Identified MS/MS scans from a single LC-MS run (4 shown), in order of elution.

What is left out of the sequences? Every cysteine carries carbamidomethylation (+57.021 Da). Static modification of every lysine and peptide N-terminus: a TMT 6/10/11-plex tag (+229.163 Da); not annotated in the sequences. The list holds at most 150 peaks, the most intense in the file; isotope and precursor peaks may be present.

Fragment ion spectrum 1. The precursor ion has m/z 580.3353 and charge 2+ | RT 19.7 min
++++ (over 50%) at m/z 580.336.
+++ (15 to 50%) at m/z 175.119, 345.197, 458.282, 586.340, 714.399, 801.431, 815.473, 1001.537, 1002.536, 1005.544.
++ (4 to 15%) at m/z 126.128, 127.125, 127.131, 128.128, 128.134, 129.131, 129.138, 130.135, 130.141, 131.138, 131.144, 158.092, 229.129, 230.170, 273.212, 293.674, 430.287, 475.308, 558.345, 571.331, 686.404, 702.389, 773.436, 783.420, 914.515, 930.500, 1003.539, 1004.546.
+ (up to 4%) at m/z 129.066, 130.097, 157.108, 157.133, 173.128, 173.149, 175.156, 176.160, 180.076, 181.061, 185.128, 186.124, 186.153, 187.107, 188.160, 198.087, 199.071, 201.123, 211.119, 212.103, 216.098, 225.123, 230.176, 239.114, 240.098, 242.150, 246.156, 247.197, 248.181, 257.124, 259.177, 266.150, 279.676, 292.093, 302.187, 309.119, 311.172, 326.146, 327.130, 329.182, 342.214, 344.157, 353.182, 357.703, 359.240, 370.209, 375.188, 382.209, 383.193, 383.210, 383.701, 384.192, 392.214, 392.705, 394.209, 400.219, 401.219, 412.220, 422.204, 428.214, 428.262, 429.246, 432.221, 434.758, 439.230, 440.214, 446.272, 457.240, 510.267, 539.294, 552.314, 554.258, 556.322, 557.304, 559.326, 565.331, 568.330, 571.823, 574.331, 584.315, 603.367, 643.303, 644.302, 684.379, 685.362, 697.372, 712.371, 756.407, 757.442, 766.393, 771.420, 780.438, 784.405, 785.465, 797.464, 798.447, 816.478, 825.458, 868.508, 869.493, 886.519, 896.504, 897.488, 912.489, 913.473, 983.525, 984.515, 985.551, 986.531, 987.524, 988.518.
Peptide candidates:
#1 DLQQSIAR [0.99]
Ions assigned:
126.13  reporter ion
127.13  reporter ion
127.13  reporter ion
128.13  reporter ion
128.13  reporter ion
129.13  reporter ion
129.14  reporter ion
130.14  reporter ion
130.14  reporter ion
131.14  reporter ion
131.14  reporter ion
157.11  y1-H2O
157.13  int. IA-CO
158.09  y1-NH3
173.13  int. SI-CO
175.12  y1
185.13  int. IA
198.09  int. QS-H2O
201.12  int. SI
216.10  int. QS
229.13  y2-NH3
230.17  whole tag
242.15  int. LQ
246.16  y2
257.12  int. QQ
311.17  int. QSI-H2O
326.15  int. QQS-H2O
329.18  int. QSI
342.21  y3-NH3
344.16  int. QQS
345.20  b1
359.24  y3
370.21  int. LQQ
400.22  int. QSIA
428.26  y4-H2O
429.25  y4-NH3
430.29  a2
446.27  y4
457.24  int. LQQS
458.28  b2
556.32  y5-H2O
557.30  y5-NH3
558.35  a3
568.33  b3-H2O
571.33  precursor-H2O++
571.82  precursor-NH3++
574.33  y5
580.34  precursor++
586.34  b3
684.38  y6-H2O
685.36  y6-NH3
686.40  a4
697.37  b4-NH3
702.39  y6
714.40  b4
773.44  a5
783.42  b5-H2O
784.41  b5-NH3
797.46  y7-H2O
798.45  y7-NH3
801.43  b5
815.47  y7
816.48  y7 iso1
886.52  a6
896.50  b6-H2O
897.49  b6-NH3
914.52  b6
985.55  b7

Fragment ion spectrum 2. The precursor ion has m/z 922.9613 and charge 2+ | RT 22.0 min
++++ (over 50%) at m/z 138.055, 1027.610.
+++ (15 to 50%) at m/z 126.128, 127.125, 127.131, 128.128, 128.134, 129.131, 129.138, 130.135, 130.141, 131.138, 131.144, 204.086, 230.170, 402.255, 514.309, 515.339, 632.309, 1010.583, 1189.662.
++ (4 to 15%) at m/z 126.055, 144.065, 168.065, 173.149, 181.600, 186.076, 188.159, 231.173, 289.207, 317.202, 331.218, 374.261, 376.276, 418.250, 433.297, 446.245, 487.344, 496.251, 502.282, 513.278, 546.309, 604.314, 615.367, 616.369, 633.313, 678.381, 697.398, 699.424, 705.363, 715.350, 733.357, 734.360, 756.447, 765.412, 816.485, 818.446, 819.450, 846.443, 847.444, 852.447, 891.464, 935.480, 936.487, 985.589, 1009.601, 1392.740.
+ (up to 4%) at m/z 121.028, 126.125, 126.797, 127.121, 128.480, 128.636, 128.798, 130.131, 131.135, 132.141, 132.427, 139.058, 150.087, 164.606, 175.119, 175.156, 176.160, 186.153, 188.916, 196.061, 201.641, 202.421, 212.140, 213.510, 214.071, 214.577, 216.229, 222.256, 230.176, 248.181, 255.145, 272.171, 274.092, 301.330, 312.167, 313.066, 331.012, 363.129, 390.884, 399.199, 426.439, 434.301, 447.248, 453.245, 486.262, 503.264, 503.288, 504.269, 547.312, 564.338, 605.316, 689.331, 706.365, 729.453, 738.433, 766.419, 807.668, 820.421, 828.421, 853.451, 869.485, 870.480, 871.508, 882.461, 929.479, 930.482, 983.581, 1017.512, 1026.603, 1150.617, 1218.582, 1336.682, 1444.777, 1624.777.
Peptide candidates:
#1 SEGETIM[+15.9949]SSNMGK [0.90]
Ions assigned:
126.13  reporter ion
126.13  reporter ion
127.12  reporter ion
127.13  reporter ion
127.13  reporter ion
128.13  reporter ion
128.13  reporter ion
129.13  reporter ion
129.14  reporter ion
130.13  reporter ion
130.14  reporter ion
130.14  reporter ion
131.14  reporter ion
131.14  reporter ion
131.14  reporter ion
132.14  reporter ion iso1
230.17  whole tag
231.17  whole tag iso1
289.21  a1
317.20  b1
376.28  y1
418.25  a2
433.30  y2
434.30  y2 iso1
446.25  b2
447.25  b2 iso1
503.26  b3
504.27  b3 iso1
564.34  y3
604.31  a4
605.32  a4 iso1
632.31  b4
633.31  b4 iso1
678.38  y4
705.36  a5
706.37  a5 iso1
715.35  b5-H2O
733.36  b5
734.36  b5 iso1
765.41  y5
766.42  y5 iso1
818.45  a6
819.45  a6 iso1
846.44  b6
847.44  b6 iso1
852.45  y6
853.45  y6 iso1
929.48  b7-CH4SO
930.48  b7-CH4SO iso1
935.48  y7-CH4SO
936.49  y7-CH4SO iso1

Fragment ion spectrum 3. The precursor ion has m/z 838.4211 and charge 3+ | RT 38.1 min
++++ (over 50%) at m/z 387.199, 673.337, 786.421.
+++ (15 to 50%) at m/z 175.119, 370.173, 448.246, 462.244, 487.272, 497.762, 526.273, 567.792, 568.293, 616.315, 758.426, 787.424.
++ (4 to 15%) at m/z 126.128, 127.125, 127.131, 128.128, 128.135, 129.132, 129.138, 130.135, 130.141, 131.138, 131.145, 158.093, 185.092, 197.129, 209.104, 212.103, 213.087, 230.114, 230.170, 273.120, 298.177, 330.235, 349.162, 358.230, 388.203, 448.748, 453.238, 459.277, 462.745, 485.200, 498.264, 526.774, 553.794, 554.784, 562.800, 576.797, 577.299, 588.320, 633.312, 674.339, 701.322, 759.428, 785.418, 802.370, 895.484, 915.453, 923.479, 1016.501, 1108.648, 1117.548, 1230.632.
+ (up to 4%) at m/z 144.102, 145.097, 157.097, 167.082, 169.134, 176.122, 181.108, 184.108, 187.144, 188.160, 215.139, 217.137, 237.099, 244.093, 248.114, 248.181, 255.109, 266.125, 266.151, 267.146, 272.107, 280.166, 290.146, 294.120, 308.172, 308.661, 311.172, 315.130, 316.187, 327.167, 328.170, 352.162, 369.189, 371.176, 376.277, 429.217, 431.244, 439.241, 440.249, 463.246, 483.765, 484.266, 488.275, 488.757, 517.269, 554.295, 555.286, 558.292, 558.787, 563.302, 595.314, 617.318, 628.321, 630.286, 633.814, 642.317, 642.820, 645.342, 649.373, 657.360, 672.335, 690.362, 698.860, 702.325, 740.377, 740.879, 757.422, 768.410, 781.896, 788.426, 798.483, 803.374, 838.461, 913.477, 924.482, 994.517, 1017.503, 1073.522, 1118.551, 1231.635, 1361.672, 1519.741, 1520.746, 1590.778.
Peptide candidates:
#1 QEEGLHAGTMLTTLTAQDPDR [0.99]
Ions assigned:
126.13  reporter ion
127.13  reporter ion
127.13  reporter ion
128.13  reporter ion
128.14  reporter ion
129.13  reporter ion
129.14  reporter ion
130.14  reporter ion
130.14  reporter ion
131.14  reporter ion
131.15  reporter ion
158.09  y1-NH3
175.12  y1
176.12  y1 iso1
181.11  int. HA-CO
185.09  int. DP-CO
187.14  int. LT-CO
197.13  int. LT-H2O
209.10  int. HA
212.10  int. AGT-H2O
213.09  int. DP
215.14  int. LT
230.11  int. AGT
230.17  whole tag
244.09  int. QD
266.13  int. HAG
273.12  y2-NH3
290.15  y2
298.18  int. LTT-H2O
308.17  int. GLH
315.13  int. AQD
316.19  int. LTT
330.24  a1
358.23  b1
369.19  y3-H2O
370.17  y3-NH3
371.18  y3-NH3 iso1
387.20  y3
388.20  y3 iso1
453.24  b6-H2O++
459.28  a2
462.24  b6++
462.75  b6++ iso1
463.25  b6++ iso2
485.20  y4-NH3
487.27  b2
488.28  b2 iso1
488.76  b7-H2O++
497.76  b7++
498.26  b7++ iso1
517.27  b8-H2O++
526.27  b8++
526.77  b8++ iso1
567.79  b9-H2O++
568.29  b9-H2O++ iso1
576.80  b9++
577.30  b9++ iso1
588.32  a3
616.32  b3
617.32  b3 iso1
630.29  y5
633.31  b10-H2O++
633.81  b10-H2O++ iso1
642.32  b10++
642.82  b10++ iso1
645.34  a4
672.34  y12-H2O++
673.34  b4
674.34  b4 iso1
698.86  b11++
701.32  y6
702.33  y6 iso1
740.38  b12-H2O++
740.88  b12-H2O++ iso1
758.43  a5
759.43  a5 iso1
768.41  b5-H2O
786.42  b5
787.42  b5 iso1
788.43  b5 iso2
802.37  y7
803.37  y7 iso1
895.48  a6
915.45  y8
923.48  b6
924.48  b6 iso1
994.52  b7
1016.50  y9
1017.50  y9 iso1
1117.55  y10
1118.55  y10 iso1
1230.63  y11
1231.64  y11 iso1
1361.67  y12
1519.74  y14
1520.75  y14 iso1
1590.78  y15

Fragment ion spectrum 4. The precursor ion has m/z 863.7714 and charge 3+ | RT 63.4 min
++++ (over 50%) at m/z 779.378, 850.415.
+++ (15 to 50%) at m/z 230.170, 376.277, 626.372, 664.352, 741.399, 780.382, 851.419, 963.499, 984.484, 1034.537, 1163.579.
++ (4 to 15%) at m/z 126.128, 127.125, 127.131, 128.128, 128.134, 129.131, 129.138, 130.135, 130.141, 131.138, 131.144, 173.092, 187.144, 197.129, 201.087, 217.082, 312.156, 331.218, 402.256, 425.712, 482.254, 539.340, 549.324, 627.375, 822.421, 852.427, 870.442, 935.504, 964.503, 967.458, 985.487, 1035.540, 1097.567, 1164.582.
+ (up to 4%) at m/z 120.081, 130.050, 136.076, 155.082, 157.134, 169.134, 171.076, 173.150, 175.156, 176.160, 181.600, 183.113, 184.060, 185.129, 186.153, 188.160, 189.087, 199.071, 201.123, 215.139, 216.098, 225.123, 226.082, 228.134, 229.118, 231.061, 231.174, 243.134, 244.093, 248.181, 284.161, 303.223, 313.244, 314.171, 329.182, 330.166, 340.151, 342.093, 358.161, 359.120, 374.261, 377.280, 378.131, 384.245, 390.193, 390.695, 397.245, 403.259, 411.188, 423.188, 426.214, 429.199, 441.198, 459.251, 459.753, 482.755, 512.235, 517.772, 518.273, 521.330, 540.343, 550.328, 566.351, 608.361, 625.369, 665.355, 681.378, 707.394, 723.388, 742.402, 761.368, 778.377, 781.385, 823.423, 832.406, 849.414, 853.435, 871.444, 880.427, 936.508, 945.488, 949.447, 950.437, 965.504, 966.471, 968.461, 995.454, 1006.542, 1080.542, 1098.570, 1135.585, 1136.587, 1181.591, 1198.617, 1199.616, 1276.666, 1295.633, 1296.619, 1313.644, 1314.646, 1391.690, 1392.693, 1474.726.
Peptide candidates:
#1 TAFDDAIAELDTLNEDSYK [0.99]
Ions assigned:
120.08  imm. F
126.13  reporter ion
127.13  reporter ion
127.13  reporter ion
128.13  reporter ion
128.13  reporter ion
129.13  reporter ion
129.14  reporter ion
130.14  reporter ion
130.14  reporter ion
131.14  reporter ion
131.14  reporter ion
136.08  imm. Y
157.13  int. AI-CO
173.09  int. AE-CO
185.13  int. AI
187.14  int. TL-CO
189.09  int. DT-CO
197.13  int. TL-H2O
199.07  int. DT-H2O
201.09  int. AE
201.12  int. LD-CO
215.14  int. TL
216.10  int. NE-CO
217.08  int. DT
225.12  int. EL-H2O
226.08  int. NE-H2O
228.13  int. LN
229.12  int. LD
230.17  whole tag
231.06  int. DD
231.17  whole tag iso1
243.13  int. EL
244.09  int. NE
303.22  a1
312.16  int. LDT-H2O
314.17  int. IAE
329.18  int. TLN
330.17  int. LDT
331.22  b1
340.15  int. ELD-H2O
358.16  int. ELD
359.12  int. NED
374.26  a2
376.28  y1
377.28  y1 iso1
378.13  int. FDD
384.25  b2-H2O
402.26  b2
403.26  b2 iso1
429.20  int. AELD
521.33  a3
539.34  y2
540.34  y2 iso1
549.32  b3
550.33  b3 iso1
608.36  y3-H2O
626.37  y3
627.38  y3 iso1
664.35  b4
665.36  b4 iso1
723.39  y4-H2O
741.40  y4
742.40  y4 iso1
761.37  b5-H2O
779.38  b5
780.38  b5 iso1
781.39  b5 iso2
822.42  a6
823.42  a6 iso1
832.41  b6-H2O
850.42  b6
851.42  b6 iso1
852.43  b6 iso2
853.44  b6 iso3
870.44  y5
871.44  y5 iso1
935.50  a7
936.51  a7 iso1
945.49  b7-H2O
963.50  b7
964.50  b7 iso1
965.50  b7 iso2
966.47  y6-H2O
967.46  y6-NH3
968.46  y6-NH3 iso1
984.48  y6
985.49  y6 iso1
1006.54  a8
1034.54  b8
1035.54  b8 iso1
1080.54  y7-NH3
1097.57  y7
1098.57  y7 iso1
1135.59  a9
1136.59  a9 iso1
1163.58  b9
1164.58  b9 iso1
1181.59  y8-NH3
1198.62  y8
1199.62  y8 iso1
1276.67  b10
1295.63  y9-H2O
1296.62  y9-NH3
1313.64  y9
1314.65  y9 iso1
1391.69  b11
1392.69  b11 iso1
1474.73  b12-H2O

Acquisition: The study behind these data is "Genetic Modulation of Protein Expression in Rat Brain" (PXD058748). In terms of species, the sample is from Rattus norvegicus. Sample details: material: whole brain. enzyme=trypsin. MS2 spectra: HCD, acquired on Orbitrap Fusion.